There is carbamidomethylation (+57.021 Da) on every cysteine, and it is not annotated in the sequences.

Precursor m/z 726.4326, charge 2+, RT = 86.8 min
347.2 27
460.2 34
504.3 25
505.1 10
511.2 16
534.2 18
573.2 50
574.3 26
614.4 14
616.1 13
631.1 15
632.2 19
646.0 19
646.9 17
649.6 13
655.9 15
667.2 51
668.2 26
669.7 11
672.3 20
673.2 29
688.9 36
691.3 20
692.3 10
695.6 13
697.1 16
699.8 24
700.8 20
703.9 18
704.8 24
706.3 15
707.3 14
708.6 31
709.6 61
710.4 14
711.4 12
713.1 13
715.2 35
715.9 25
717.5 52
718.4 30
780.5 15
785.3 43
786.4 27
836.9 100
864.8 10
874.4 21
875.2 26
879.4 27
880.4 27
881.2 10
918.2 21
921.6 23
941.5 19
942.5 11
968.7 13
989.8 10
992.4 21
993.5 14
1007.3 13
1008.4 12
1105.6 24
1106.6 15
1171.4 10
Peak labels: 347.2 y3+ | 460.2 y4+ | 573.2 y5+ | 672.3 y6+ | 785.3 y7+ | 941.5 y9+ | 614.4 y12++ | 511.2 b5+ | 667.2 b7+ | 780.5 b8+ | 879.4 b9+ | 992.4 b10+ | 1105.6 b11+ | 717.5 p-H2O++ | 574.3 y5+ isotope | 668.2 b7+ isotope | 786.4 y7+ isotope | 942.5 y9+ isotope | 993.5 b10+ isotope | 1106.6 b11+ isotope
Best match: [Gln->pyro-Glu]-QLASQGVLVILTAR
Reliability: 0.99
Also possible: nothing close
Formula: C65H114N18O19
Calculated mass: 1450.8508 Da
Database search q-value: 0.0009

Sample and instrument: For digestion, trypsin was used. Fragment ions were generated by CID. Fragment masses are of low resolution, good to about 0.5 m/z.